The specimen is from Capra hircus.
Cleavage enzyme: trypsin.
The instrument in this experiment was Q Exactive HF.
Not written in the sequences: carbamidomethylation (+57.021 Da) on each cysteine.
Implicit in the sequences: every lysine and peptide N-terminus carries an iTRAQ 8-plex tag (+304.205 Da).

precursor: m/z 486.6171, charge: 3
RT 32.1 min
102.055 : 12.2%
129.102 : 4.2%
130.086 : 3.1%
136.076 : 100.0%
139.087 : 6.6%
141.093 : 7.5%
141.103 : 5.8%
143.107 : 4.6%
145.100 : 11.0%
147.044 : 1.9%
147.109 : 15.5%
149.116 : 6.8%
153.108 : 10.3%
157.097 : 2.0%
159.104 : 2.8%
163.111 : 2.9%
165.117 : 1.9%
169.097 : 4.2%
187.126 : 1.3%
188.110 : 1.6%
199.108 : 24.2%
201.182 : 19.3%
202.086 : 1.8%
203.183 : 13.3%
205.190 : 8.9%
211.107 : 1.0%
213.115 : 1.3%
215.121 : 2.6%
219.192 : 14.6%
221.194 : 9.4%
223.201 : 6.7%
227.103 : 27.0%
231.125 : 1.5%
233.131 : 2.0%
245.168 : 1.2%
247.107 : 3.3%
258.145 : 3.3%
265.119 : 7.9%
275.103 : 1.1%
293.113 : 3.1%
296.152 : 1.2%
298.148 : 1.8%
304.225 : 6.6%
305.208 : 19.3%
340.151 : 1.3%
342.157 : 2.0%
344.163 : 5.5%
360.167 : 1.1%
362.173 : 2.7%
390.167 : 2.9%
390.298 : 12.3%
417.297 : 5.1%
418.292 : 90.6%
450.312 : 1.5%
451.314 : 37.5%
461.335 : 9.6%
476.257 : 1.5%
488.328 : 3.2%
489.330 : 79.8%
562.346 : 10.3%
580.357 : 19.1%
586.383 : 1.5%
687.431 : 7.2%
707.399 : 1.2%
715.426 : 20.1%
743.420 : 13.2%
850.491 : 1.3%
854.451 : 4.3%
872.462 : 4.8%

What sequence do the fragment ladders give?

Precursor m/z 486.6171, charge 3+, neutral mass 1456.829 Da.

y series, C-terminal end first, starting from the mass of water plus a proton (19.018):
y1 451.314: +432.296 = K(+304.21)
y2 580.357: +129.043 = E
y3 743.420: +163.063 = Y
y4 872.462: +129.042 = E
Step from the last y ion to MH+: 585.37 = a stretch that the mass alone does not identify

Take a proton (1.007) as the start and read the b series from the N-terminus:
b1 418.292: +417.285 = L/I with the terminal +304.21
b2 489.330: +71.038 = A
b3 586.383: +97.053 = P
b4 715.426: +129.043 = E
From the last b ion up to MH+ less water: 724.40 = a stretch that the mass alone does not identify

Matched to LAPEYEK, 1456.839 Da calc. Caveat: nothing in these steps tells L from I.

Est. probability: 0.99
Interpreted peaks: {"E immonium": 102.055, "Y immonium": 136.076, "int AP-CO": 141.103, "int AP": 169.097, "int PE-CO": 199.108, "int PE": 227.103, "int EY-CO": 265.119, "int EY-H2O": 275.103, "int EY": 293.113, "whole tag": 305.208, "int PEY": 390.167, "a1": 390.298, "b1": 418.292, "y1": 451.314, "a2": 461.335, "y5-H2O++": 476.257, "b2": 489.330, "y2-H2O": 562.346, "y2": 580.357, "b3": 586.383, "a4": 687.431, "b4": 715.426, "y3": 743.420, "y4-H2O": 854.451, "y4": 872.462}